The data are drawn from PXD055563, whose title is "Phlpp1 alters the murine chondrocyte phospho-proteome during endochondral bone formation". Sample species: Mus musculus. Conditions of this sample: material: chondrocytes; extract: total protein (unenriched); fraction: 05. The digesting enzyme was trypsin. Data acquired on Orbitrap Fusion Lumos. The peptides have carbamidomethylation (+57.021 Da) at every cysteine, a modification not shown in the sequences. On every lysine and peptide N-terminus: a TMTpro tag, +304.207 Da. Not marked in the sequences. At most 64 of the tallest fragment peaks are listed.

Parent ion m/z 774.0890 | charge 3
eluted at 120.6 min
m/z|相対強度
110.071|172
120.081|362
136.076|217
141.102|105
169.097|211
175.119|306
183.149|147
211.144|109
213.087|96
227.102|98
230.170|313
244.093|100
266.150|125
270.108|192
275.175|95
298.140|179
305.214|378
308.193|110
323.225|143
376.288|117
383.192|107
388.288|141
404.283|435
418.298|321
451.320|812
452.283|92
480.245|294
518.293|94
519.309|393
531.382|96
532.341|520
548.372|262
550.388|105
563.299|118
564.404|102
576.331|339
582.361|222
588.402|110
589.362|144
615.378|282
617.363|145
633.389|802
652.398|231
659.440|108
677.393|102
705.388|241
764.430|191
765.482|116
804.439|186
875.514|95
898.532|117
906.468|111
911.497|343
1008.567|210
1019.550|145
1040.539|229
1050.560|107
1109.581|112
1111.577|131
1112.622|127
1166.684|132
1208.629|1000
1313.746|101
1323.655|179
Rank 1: VQTPPAVDPAEFFVLTER
Probability: 0.99
PTMs: only the fixed ones; Calculated monoisotopic mass: 2319.2435 Da; Mass error: +0.7 ppm; Backbone bonds with an ion: 13 of 17; Organism: Mus musculus; Precursor neutral mass: 2319.245 Da
Peak identities: {"imm F": 120.081, "y1+": 175.119, "internal PPA": 266.150, "internal PAE": 298.140, "cleaved tag": 305.214, "a1+": 376.288, "internal PAVD": 383.192, "b1+": 404.283, "internal PPAVD": 480.245, "y4+": 518.293, "b2+": 532.341, "b3-H2O+": 615.378, "y5+": 617.363, "b3+": 633.389, "y6+": 764.430, "b6+": 898.532, "y7+": 911.497, "y8+": 1040.539, "y9+": 1111.577, "b8+": 1112.622, "y10+": 1208.629, "y11+": 1323.655}